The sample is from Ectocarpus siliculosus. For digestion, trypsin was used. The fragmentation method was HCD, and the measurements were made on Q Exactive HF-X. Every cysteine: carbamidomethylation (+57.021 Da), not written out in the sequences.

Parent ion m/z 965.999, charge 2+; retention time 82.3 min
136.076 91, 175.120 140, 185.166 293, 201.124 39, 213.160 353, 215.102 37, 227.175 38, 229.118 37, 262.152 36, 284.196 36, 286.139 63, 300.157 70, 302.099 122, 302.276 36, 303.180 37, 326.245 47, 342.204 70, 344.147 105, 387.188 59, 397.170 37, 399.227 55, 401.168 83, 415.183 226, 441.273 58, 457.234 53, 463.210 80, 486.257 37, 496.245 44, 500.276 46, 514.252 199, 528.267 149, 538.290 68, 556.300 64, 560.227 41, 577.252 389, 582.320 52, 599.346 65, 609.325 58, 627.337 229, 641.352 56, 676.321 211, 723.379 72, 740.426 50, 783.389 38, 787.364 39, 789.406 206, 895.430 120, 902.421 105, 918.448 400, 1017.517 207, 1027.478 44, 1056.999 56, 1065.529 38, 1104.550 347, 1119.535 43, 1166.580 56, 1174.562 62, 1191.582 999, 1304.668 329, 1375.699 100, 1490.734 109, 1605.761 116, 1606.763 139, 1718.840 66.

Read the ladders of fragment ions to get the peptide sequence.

Neutral mass 1929.983 Da (precursor m/z 965.999, 2+).

From a start of water plus a proton (19.018), the y ions read from the C-terminal end:
y1 175.120: +156.102 = R
y2 303.180: +128.060 = Q
y3 463.210: +160.030 = C(+57.02)
y4 577.252: +114.042 = N
y5 676.321: +99.069 = V
y6 789.406: +113.085 = L/I
y7 918.448: +129.042 = E
y8 1017.517: +99.069 = V
y9 1104.550: +87.033 = S
y10 1191.582: +87.032 = S
y11 1304.668: +113.086 = L/I
y12 1375.699: +71.031 = A
y13 1490.734: +115.035 = D
y14 1605.761: +115.027 = D
y15 1718.840: +113.079 = L/I
Subtracting the last y ion from MH+: 212.15 = a gap (could be L/I + V, in either order)

With a proton (1.007) as the starting point, the b ladder from the N-terminus reads:
b2 213.160: +212.153 = a gap (could be L/I + V, in either order)
b3 326.245: +113.085 = L/I
b4 441.273: +115.028 = D
b5 556.300: +115.027 = D
b6 627.337: +71.037 = A
b7 740.426: +113.089 = L/I

That gives {212.153}LDDALSSVELVNCQR; these steps do not settle the rest. Any L could be I.

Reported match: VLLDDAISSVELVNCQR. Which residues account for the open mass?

VL accounts for the 212.153 gap (calc. 212.152).
Peptide mass: 1929.983 Da (calculated).

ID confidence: 0.99
Assignments: 1191.582 = y10; 918.448 = y7; 577.252 = y4; 213.160 = b2; 1104.550 = y9; 1304.668 = y11; 185.166 = a2; 627.337 = b6; 415.183 = LDDA internal; 676.321 = y5; 1017.517 = y8; 789.406 = y6; 175.120 = y1; 1606.763 = y14 M+1; 302.099 = DDA internal; 1605.761 = y14; 1490.734 = y13; 344.147 = LDD internal; 1375.699 = y12; 463.210 = y3; 342.204 = LLD internal; 300.157 = DAI internal; 538.290 = b5-H2O; 1718.840 = y15; 556.300 = b5; 1174.562 = y10-NH3; 387.188 = DAIS internal; 609.325 = b6-H2O; 441.273 = b4; 457.234 = LLDD internal; 740.426 = b7; 326.245 = b3; 560.227 = y4-NH3; 201.124 = IS internal; 227.175 = LL internal; 229.118 = LD internal; 303.180 = y2